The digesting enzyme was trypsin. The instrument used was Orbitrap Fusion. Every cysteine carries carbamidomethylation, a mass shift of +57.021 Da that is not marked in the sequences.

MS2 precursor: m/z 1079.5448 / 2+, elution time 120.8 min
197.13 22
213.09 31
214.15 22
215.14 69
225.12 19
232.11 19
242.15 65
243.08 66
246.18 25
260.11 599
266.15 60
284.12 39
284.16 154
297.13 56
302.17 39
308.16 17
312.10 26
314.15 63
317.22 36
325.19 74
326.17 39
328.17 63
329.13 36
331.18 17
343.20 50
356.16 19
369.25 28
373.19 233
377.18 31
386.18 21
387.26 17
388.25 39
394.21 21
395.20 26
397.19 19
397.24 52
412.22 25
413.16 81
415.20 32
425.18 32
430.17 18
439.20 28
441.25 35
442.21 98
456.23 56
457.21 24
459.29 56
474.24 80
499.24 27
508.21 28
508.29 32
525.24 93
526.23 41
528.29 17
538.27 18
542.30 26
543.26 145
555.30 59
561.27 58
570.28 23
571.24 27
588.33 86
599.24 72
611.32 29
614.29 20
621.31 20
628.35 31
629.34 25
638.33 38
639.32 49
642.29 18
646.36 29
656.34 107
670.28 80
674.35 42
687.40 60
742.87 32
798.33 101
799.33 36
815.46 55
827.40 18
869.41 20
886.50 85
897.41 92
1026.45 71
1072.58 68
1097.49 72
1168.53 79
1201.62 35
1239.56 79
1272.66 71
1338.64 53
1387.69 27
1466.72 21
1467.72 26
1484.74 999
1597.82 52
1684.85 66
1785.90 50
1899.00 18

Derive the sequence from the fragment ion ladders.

Charge 2+ and m/z 1079.5448 put the neutral mass of the precursor at 2157.075 Da.

y series, read from the C-terminus, starting from water plus a proton (19.018):
y2 246.18: +227.16 = a mass that would fit K + V
y3 317.22: +71.04 = A
y4 388.25: +71.03 = A
y5 459.29: +71.04 = A
y6 588.33: +129.04 = E
y7 687.40: +99.07 = V
y8 815.46: +128.06 = Q
y9 886.50: +71.04 = A
y10 1072.58: +186.08 = W
y11 1201.62: +129.04 = E
y12 1272.66: +71.04 = A
y13 1387.69: +115.03 = D
y14 1484.74: +97.05 = P
y15 1597.82: +113.08 = L/I
y16 1684.85: +87.03 = S
y17 1785.90: +101.05 = T
y18 1899.00: +113.10 = L/I
Whole peptide (MH+) minus the last y ion: 259.08 = a mass that would fit C(+57.02) + V, or M + Q

Start at 1.007 (a proton) and follow the b series from the N-terminus:
b2 260.11: +259.10 = a mass that would fit C(+57.02) + V, or M + Q
b3 373.19: +113.08 = L/I
b4 474.24: +101.05 = T
b5 561.27: +87.03 = S
b6 674.35: +113.08 = L/I

Partial sequence: [259.10]LTSLPDAEWAQVEAAA[227.16]. Each L may be isoleucine.

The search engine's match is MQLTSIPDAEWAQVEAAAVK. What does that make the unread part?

MQ accounts for the 259.10 gap (calc. 259.099).
VK accounts for the 227.16 gap (calc. 227.163).
The peptide's calculated mass is 2157.078 Da.

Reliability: 0.99
Marked peaks: [(246.18, "y2+ +VK"), (317.22, "y3+ +A"), (388.25, "y4+ +A"), (459.29, "y5+ +A"), (588.33, "y6+ +E"), (687.40, "y7+ +V"), (815.46, "y8+ +Q"), (886.50, "y9+ +A"), (1072.58, "y10+ +W"), (1201.62, "y11+ +E"), (1272.66, "y12+ +A"), (1387.69, "y13+ +D"), (1484.74, "y14+ +P"), (742.87, "y14++"), (1597.82, "y15+ +I"), (1684.85, "y16+ +S"), (1785.90, "y17+ +T"), (1899.00, "y18+ +L"), (260.11, "b2+ +MQ"), (373.19, "b3+ +L"), (474.24, "b4+ +T"), (561.27, "b5+ +S"), (674.35, "b6+ +I"), (1466.72, "y14-H2O+"), (1467.72, "y14-NH3+"), (243.08, "b2-NH3+"), (356.16, "b3-NH3+"), (456.23, "b4-H2O+"), (457.21, "b4-NH3+"), (543.26, "b5-H2O+"), (656.34, "b6-H2O+"), (869.41, "b8-NH3+"), (232.11, "a2+"), (646.36, "a6+"), (197.13, "int(LT-H2O)"), (213.09, "int(PD)"), (214.15, "int(QL-CO)"), (215.14, "int(LT)"), (242.15, "int(QL)"), (284.12, "int(PDA)"), (284.16, "int(LTS-H2O)"), (302.17, "int(LTS)"), (325.19, "int(QLT-H2O)"), (326.17, "int(IPD)"), (343.20, "int(QLT)"), (386.18, "int(WAQ)"), (413.16, "int(PDAE)"), (599.24, "int(PDAEW)"), (670.28, "int(PDAEWA)")]